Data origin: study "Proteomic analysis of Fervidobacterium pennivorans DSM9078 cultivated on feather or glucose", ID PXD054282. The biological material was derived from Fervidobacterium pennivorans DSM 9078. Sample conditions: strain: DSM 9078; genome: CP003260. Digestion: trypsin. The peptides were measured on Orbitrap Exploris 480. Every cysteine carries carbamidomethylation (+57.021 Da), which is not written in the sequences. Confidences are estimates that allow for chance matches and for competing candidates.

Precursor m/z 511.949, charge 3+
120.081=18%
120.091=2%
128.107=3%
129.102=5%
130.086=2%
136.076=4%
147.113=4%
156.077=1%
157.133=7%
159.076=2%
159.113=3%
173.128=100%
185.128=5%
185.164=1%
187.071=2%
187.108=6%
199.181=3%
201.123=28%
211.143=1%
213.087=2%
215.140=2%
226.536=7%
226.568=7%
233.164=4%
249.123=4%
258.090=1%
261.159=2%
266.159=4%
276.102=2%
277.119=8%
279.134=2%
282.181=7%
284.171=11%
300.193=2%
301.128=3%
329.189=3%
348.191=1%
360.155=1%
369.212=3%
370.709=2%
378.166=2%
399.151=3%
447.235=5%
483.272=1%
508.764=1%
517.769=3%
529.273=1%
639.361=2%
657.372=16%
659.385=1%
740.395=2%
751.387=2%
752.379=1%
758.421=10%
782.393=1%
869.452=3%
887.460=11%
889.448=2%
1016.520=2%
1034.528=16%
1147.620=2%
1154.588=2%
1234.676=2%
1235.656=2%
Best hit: SLVSIFETPLYHK [secure]
Formula: C73H112N16O20 | Monoisotopic mass: 1532.8239 Da | Share of listed intensity explained: 81% | Bond coverage: 10 of 12 | Stretches of unproven order: S1-L2, P9-L10
Annotated peaks: y1 147.113 | y2 284.171 | y3 447.235 | y5 657.372 | y5 2+ 329.189 | y6 758.421 | y7 887.460 | y8 1034.528 | y8 2+ 517.769 | y9 1147.620 | b2 201.123 | b3 300.193 | y1-H2O 129.102 | y1-NH3 130.086 | y2-H2O 266.159 | y6-H2O 2+ 370.709 | y7-H2O 869.452 | y8-H2O 1016.520 | y8-H2O 2+ 508.764 | b3-H2O 282.181 | b4-H2O 369.212 | a2 173.128 | int. VS-CO 159.113 | int. VS 187.108 | int. PL 211.143 | int. IF-CO 233.164 | int. FE-CO 249.123 | int. IF 261.159 | int. FE 277.119 | int. YH 301.128 | int. SIF 348.191 | int. FET-H2O 360.155 | int. FET 378.166 | Imm-F 120.081 | Imm-Y 136.076